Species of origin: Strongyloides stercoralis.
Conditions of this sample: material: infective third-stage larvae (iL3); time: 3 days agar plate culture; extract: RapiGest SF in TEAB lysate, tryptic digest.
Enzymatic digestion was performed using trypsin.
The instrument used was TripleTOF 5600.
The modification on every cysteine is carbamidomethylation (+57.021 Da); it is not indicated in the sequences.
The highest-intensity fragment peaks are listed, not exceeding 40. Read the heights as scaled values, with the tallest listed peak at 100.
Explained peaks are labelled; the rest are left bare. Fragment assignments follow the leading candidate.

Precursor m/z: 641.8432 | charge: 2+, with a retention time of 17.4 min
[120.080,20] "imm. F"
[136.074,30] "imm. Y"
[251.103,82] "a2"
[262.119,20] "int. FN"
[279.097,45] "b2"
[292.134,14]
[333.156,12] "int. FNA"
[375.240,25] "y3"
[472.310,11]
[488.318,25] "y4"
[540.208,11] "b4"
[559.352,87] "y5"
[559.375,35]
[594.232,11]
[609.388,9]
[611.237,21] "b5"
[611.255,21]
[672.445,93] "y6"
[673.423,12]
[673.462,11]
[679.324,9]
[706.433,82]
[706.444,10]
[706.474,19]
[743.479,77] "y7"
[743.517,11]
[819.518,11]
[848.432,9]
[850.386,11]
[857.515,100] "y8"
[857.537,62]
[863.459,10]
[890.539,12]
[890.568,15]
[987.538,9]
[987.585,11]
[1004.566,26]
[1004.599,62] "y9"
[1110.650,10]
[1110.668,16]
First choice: DYFNALALTVR [high, 99%]
Theoretical neutral mass: 1281.6717 Da
Intensity explained: 61%
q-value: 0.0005
Stretches of unproven order: D1-Y2, T9-R11